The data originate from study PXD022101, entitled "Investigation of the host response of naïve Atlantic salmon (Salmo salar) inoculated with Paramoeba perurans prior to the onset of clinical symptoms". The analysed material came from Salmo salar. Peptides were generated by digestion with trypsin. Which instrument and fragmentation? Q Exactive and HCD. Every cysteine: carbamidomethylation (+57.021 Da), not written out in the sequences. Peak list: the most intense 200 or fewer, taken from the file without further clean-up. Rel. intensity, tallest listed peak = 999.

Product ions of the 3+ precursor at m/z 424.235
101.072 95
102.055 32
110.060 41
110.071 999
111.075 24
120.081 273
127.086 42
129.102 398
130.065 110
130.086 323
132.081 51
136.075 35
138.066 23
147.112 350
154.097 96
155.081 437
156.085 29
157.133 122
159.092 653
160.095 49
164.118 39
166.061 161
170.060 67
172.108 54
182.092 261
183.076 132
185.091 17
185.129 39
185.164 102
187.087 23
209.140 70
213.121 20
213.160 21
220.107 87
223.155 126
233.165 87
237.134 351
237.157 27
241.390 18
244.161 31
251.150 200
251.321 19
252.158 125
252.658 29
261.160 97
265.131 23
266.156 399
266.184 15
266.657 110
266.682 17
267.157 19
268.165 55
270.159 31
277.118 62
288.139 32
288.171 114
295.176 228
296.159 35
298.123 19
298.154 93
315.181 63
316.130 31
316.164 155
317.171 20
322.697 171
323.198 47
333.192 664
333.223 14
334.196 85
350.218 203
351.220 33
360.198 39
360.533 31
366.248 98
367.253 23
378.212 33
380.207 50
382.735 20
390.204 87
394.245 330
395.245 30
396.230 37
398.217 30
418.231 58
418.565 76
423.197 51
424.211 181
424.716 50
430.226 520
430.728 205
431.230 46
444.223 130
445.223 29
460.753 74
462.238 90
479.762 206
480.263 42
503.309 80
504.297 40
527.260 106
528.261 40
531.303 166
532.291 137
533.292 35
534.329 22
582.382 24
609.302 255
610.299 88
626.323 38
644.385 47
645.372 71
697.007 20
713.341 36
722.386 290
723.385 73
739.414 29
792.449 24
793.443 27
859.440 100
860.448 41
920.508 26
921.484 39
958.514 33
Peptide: QAIVHLFEWK
Confidence: 99%
Modifications: none | Calculated monoisotopic mass: 1269.6870 Da | Intensity explained: 78% | Backbone bonds with an ion: 7 of 9 | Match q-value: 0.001
Fragment annotation: 110.07: immonium H, 333.19: y2, 159.09: immonium W, 430.23: y6++, 266.16: b5-H2O++, 129.10: y1-H2O, 237.13: internal-VH, 147.11: y1, 394.25: b4-H2O, 130.09: y1-NH3, 722.39: y5, 120.08: immonium F, 182.09: b2-H2O, 609.30: y4, 295.18: b3-H2O, 479.76: y7++, 430.73: y6++ M+1, 350.22: internal-IVH, 251.15: internal-HL, 322.70: b6-H2O++, 531.30: b5-H2O, 316.16: y2-NH3, 532.29: b5-NH3, 183.08: b2-NH3, 444.22: y3-H2O, 223.16: internal-HL-CO, 157.13: internal-AI-CO, 266.66: b5-H2O++ M+1, 527.26: internal-HLFE, 185.16: internal-IV-CO, 859.44: y6, 261.16: internal-LF, 101.07: a1, 462.24: y3, 390.20: internal-LFE, 233.17: internal-LF-CO, 334.20: y2 M+1, 418.57: p-H2O+++ M+1, 460.75: b8-H2O++, 723.39: y5 M+1, 645.37: b6-NH3, 209.14: internal-VH-CO, 315.18: y2-H2O, 277.12: internal-FE, 418.23: p-H2O+++, 172.11: a2, 160.10: immonium W M+1, 323.20: b6-H2O++ M+1, 644.39: b6-H2O, 431.23: y6++ M+2, 480.26: y7++ M+1, 860.45: y6 M+1, 528.26: internal-HLFE M+1, 921.48: b8-NH3, 185.13: internal-AI, 396.23: b7-H2O++, 296.16: b3-NH3, 533.29: b5-NH3 M+1, 958.51: y7, 351.22: internal-IVH M+1, 102.06: immonium E, 316.13: internal-EW, 395.25: b4-H2O M+1, 398.22: internal-HLF, 445.22: y3-H2O M+1, 111.08: immonium H M+1, 213.16: internal-IV, 267.16: b5-H2O++ M+2